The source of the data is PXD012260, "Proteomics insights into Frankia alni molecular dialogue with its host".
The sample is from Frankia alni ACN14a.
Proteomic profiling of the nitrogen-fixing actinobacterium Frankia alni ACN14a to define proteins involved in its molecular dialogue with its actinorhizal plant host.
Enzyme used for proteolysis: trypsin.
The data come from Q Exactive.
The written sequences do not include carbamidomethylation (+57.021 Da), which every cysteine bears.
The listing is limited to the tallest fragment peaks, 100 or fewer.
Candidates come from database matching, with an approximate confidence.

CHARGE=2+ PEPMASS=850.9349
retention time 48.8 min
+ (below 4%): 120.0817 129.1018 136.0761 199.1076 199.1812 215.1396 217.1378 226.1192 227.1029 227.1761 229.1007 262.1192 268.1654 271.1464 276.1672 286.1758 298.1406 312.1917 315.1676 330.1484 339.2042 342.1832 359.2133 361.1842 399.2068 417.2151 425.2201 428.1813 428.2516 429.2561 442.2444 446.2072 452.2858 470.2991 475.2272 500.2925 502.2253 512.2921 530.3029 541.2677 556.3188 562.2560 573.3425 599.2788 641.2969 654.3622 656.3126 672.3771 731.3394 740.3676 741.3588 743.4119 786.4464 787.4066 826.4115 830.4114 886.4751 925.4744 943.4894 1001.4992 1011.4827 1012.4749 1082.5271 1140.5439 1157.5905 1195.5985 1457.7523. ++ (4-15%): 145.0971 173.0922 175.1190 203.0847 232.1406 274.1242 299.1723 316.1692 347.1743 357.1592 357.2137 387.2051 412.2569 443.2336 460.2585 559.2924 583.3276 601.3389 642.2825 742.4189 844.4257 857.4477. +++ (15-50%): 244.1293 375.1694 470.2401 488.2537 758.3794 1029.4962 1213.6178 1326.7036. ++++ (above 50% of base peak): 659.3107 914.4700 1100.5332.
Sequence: TAAMLIADGVVPSNEGR
How sure: 99%
Mods: none
Bond coverage: 15 of 16
Residues whose order the peaks leave open: T1-A2
Peaks accounted for: 145.0971 (a2) | 173.0922 (b2) | 175.1190 (y1) | 199.1812 (int(LI-CO)) | 203.0847 (int(AM)) | 226.1192 (b3-H2O) | 227.1761 (int(LI)) | 232.1406 (y2) | 244.1293 (b3) | 274.1242 (int(AAM)) | 316.1692 (int(AML)) | 347.1743 (a4) | 357.1592 (b4-H2O) | 361.1842 (y3) | 375.1694 (b4) | 387.2051 (int(AAML)) | 428.1813 (int(PSNE)) | 429.2561 (int(AMLI)) | 460.2585 (a5) | 470.2401 (b5-H2O) | 475.2272 (y4) | 488.2537 (b5) | 562.2560 (y5) | 573.3425 (a6) | 583.3276 (b6-H2O) | 601.3389 (b6) | 641.2969 (y6-H2O) | 642.2825 (y6-NH3) | 654.3622 (b7-H2O) | 659.3107 (y6) | 672.3771 (b7) | 740.3676 (y7-H2O) | 741.3588 (y7-NH3) | 758.3794 (y7) | 787.4066 (b8) | 826.4115 (b9-H2O) | 844.4257 (b9) | 857.4477 (y8) | 914.4700 (y9) | 925.4744 (b10-H2O) | 943.4894 (b10) | 1011.4827 (y10-H2O) | 1012.4749 (y10-NH3) | 1029.4962 (y10) | 1082.5271 (y11-H2O) | 1100.5332 (y11) | 1195.5985 (y12-H2O) | 1213.6178 (y12) | 1326.7036 (y13) | 1457.7523 (y14)